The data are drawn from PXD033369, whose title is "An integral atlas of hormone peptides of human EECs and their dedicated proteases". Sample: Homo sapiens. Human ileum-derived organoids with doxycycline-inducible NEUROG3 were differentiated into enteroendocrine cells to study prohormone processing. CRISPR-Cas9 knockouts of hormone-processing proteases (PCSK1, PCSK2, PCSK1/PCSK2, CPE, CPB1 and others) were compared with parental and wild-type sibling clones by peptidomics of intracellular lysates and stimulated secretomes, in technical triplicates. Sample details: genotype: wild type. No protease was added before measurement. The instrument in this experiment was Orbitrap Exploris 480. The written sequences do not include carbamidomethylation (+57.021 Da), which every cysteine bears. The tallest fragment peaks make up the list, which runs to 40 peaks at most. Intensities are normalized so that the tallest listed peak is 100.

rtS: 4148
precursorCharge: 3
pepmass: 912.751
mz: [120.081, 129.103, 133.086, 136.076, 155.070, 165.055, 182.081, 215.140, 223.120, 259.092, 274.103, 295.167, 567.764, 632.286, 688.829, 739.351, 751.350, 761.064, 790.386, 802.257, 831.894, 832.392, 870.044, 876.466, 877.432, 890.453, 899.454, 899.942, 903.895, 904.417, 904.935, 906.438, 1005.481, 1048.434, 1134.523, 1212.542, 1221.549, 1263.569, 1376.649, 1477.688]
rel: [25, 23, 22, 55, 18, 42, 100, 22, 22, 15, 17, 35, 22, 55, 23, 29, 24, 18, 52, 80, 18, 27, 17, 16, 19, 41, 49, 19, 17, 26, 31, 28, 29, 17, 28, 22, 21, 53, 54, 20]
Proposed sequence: GVENRAYSQEEITQGFEETGDTLY
Certainty: fairly confident
Alternative assignments: nothing close
Modified residues: none; Formula: C117H174N30O46; Intensity explained: 60%; Backbone bonds with an ion: 9 of 23; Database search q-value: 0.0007; Species: Homo sapiens; Observed mass: 2735.231 Da; Order taken from the database: G1-Y7, S8-Q9, Q14-G15, F16-T22
Peak identities: y(1) at 182.081; b(11) 2+ at 632.286; imm(Y) at 136.076; b(12) at 1376.649; b(11) at 1263.569; b(7) at 790.386; y(2) at 295.167; b(9) at 1005.481; b(13) 2+ at 739.351; b(10) at 1134.523; b(15) 2+ isotope at 832.392; imm(F) at 120.081; a(2) at 129.103; b(12) 2+ at 688.829; IT internal at 215.140; b(22)-H2O 2+ at 1212.542; b(10) 2+ at 567.764; b(22) 2+ at 1221.549; b(13) at 1477.688; b(15) 2+ at 831.894; TGD internal at 274.103; EE internal at 259.092